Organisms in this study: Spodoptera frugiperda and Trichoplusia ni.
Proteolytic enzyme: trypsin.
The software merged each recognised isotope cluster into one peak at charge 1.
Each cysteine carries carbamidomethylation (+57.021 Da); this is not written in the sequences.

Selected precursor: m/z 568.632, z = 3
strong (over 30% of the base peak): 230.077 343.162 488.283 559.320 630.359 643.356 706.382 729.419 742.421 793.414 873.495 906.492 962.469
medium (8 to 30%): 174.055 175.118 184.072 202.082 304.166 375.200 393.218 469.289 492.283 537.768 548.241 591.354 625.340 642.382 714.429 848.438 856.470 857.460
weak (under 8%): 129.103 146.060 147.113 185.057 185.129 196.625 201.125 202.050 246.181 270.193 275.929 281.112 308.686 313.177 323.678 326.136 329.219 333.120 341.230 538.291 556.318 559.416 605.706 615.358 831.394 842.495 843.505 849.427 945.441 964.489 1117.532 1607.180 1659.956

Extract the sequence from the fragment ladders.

The 3+ precursor ion, m/z 568.632, has neutral mass 1702.874 Da.

From a start of water plus a proton (19.018), the y ions read from the C-terminal end:
y1 175.118: +156.100 = R
y2 304.166: +129.048 = E
y3 375.200: +71.034 = A
y4 488.283: +113.083 = L/I
y5 559.320: +71.037 = A
y6 630.359: +71.039 = A
y? 848.438: +218.079 = a gap (could be A + M(+15.99), or M + S, in either order)
y? 962.469: +114.031 = N
Taking the last y ion from MH+ leaves 741.41 = an unresolved gap

b fragments, read from the N-terminus, starting with one proton (1.007):
b2 270.193: +269.186 = a gap (could be L/I + R, in either order)
b3 341.230: +71.037 = A
b4 469.289: +128.059 = Q
b5 556.318: +87.029 = S
b6 643.356: +87.038 = S
b7 742.421: +99.065 = V
b8 856.470: +114.049 = N

From these steps alone: [gap 269.186]AQSSVN[gap 218.079]AALAER. L is written for L/I.

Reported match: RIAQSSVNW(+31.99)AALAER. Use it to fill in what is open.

- RI: calculated 269.185, observed 269.186
- W(+31.99): calculated 218.069, observed 218.079
Total: 1702.875 Da calculated, 1702.874 Da from the precursor.

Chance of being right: 0.90
Fragment annotation: 175.118 (y1), 304.166 (y2), 375.200 (y3), 488.283 (y4), 559.320 (y5), 630.359 (y6), 848.438 (y7), 962.469 (y8), 270.193 (b2), 341.230 (b3), 469.289 (b4), 556.318 (b5), 643.356 (b6), 742.421 (b7), 856.470 (b8), 537.768 (b9^2), 831.394 (y7-NH3), 945.441 (y8-NH3), 625.340 (b6-H2O), 313.177 (b6-H2O^2), 615.358 (a6), 714.429 (a7), 185.129 (internal IA), 333.120 (internal NW(+31.99))